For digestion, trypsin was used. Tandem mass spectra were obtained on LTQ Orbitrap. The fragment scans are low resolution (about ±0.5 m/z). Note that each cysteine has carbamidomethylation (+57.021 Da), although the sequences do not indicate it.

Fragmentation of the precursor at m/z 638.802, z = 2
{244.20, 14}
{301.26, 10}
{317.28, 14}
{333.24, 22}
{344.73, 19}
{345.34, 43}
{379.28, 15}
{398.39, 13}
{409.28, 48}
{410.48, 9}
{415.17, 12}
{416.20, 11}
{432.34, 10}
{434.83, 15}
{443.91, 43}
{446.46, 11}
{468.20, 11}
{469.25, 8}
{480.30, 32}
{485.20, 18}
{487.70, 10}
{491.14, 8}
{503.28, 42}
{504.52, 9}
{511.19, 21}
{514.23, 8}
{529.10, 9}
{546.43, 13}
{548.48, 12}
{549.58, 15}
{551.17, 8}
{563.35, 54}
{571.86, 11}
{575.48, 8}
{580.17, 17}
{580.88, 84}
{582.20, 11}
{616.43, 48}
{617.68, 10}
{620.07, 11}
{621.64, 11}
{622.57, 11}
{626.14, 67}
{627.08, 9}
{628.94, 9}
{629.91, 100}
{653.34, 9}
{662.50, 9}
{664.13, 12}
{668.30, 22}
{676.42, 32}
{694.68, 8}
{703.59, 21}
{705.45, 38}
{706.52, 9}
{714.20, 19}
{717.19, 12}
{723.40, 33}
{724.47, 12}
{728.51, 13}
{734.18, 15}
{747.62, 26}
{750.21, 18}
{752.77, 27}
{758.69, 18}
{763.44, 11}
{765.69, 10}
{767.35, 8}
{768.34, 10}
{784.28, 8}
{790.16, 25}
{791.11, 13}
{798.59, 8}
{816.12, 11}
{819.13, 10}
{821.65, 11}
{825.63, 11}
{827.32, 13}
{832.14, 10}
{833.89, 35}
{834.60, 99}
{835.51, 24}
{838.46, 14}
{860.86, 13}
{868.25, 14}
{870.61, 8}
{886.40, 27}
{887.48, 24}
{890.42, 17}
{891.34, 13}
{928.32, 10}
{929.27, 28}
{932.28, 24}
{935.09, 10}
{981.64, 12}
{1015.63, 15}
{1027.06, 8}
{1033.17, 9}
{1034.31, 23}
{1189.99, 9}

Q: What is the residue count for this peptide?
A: The peptide is 12 residues long.

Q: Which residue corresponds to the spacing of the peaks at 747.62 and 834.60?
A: Difference 86.98, in line with serine (S) (residue mass 87.03).

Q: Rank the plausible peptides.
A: GT[+79.9663]GFSALFATPK
P(correct): 95%
Lower-ranked matches: none

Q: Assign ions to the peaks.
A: 244.20 is y_2, 345.34 is y_3, 415.17 is a_4, 432.34 is b_5-H3PO4, 503.28 is b_6-H3PO4, 563.35 is y_5, 616.43 is b_7-H3PO4, 629.91 is prec-H2O^2, 676.42 is y_6, 747.62 is y_7, 763.44 is b_8-H3PO4, 834.60 is y_8, 835.51 is y_8 M+1, 981.64 is y_9

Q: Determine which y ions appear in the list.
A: y2, y3, y5, y6, y7, y8 and y9.

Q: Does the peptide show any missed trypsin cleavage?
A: Zero.